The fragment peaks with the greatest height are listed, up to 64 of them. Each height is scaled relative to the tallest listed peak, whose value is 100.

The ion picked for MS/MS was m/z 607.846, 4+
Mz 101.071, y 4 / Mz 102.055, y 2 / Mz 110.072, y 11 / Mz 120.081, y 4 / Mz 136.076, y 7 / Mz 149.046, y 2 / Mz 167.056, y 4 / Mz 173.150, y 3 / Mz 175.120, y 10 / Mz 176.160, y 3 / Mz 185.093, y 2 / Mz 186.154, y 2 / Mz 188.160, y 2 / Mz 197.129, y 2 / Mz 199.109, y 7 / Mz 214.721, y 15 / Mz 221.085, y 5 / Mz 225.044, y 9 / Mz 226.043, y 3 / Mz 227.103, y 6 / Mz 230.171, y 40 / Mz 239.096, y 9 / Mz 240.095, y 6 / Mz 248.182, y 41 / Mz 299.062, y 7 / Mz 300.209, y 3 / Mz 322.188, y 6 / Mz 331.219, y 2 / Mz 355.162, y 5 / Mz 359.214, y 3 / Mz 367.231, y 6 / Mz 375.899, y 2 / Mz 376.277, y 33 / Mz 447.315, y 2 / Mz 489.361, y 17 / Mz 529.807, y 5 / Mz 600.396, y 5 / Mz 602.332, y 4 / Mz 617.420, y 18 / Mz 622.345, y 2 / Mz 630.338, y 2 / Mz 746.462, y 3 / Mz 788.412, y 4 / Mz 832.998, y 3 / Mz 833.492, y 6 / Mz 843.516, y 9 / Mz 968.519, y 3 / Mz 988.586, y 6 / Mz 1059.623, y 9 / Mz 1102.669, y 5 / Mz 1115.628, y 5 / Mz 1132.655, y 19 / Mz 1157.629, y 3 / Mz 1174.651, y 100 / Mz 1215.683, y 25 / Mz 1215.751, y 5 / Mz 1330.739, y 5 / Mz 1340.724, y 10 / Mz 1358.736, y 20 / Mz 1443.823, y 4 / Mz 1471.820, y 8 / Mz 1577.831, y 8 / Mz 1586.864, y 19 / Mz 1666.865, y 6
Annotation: b(7) at 1174.651 | cleaved tag at 230.171 | y(1) at 376.277 | b(9) at 1358.736 | y(3) at 617.420 | y(2) at 489.361 | b(9)-H2O at 1340.724 | y(5) at 843.516 | b(6) at 1059.623 | b(10) at 1471.820 | internal PE-CO at 199.109 | internal PE at 227.103 | b(5) at 988.586 | a(9) at 1330.739 | y(3)-NH3 at 600.396 | internal PEQ at 355.162 | imm Q at 101.071 | a(10) at 1443.823 | y(4) at 746.462 | b(7)-NH3 at 1157.629 | b(1) at 359.214 | a(1) at 331.219 | internal PS at 185.093 | imm E at 102.055
Best candidate: (tmt)-EANSK(tmt)ADPSLNPEQLK(tmt)
Match probability: 99%
Chemical formula: C97[13C]12H181N24[15N]3O34
Theoretical neutral mass: 2427.3578 Da
Backbone bonds with an ion: 11 of 15
Source protein: Protein kinase C and casein kinase substrate in neurons protein 2 (PACSIN2, Q9UNF0)
Location: 173-188
Order not fixed by the main ion series: A2-K5, P8-S9

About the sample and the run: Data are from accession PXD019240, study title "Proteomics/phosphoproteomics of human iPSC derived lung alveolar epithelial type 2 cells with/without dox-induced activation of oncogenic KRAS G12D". Source organism: Homo sapiens. Experimental condition: strain: iPSC line with NKX2-1 GFP and SFTPC tdTomato reporters; material: iPSC-derived alveolar epithelial type 2 cells; genotype: doxycycline-inducible KRAS G12D in AAVS1; extract: whole proteome; tmt mix: doxycycline vs vehicle. The digest was prepared with trypsin. Measurements were performed with Q Exactive HF-X as the instrument. Multiply charged fragments may be listed at their singly charged m/z, since the data were charge-deconvoluted.